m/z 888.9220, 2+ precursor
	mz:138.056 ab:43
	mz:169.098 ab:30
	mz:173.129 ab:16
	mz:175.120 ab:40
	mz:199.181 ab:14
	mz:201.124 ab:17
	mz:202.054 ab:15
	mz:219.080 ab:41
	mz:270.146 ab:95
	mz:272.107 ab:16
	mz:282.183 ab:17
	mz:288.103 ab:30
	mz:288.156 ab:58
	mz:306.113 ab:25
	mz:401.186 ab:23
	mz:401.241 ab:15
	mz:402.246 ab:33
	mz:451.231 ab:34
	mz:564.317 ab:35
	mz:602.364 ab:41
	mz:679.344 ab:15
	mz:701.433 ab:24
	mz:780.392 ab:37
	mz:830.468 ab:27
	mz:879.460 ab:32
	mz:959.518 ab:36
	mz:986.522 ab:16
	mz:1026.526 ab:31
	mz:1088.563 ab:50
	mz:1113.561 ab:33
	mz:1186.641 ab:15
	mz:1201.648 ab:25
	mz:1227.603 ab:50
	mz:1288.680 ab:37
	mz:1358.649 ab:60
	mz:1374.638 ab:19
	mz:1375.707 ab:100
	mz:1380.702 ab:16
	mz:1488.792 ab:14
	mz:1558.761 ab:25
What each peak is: 175.120 y1, 451.231 y3, 564.317 y4, 679.344 y5, 780.392 y6, 879.460 y7, 1026.526 y8, 1113.561 y9, 1227.603 y10, 1358.649 y11, 1558.761 y13, 219.080 b2, 306.113 b3, 288.103 b3-H2O, 401.186 b4-H2O
Assignment: AM(ox)SIMNSFVTDIFER (0.99)
Calculated monoisotopic mass: 1775.8222 Da
Mass error: +4.1 ppm
Explained intensity: 39%
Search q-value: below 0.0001
Species: Mus musculus
Precursor neutral mass: 1775.829 Da
Stretches of unproven order: A1-M2, F13-E14
Likely also present: SSLISSLEEEVSILNR [z=2] - 288.156 b3, 401.241 b4, 402.246 y3, 602.364 y5, 701.433 y6, 959.518 y8, 1088.563 y9, 1201.648 y10, 1288.680 y11, 1375.707 y12, 1488.792 y13

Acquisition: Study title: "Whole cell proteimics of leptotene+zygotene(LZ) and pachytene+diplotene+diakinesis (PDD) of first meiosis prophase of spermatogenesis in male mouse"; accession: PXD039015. The sample is from Mus musculus. The digesting enzyme was trypsin. Fragment spectra were generated by HCD and measured on Q Exactive Plus.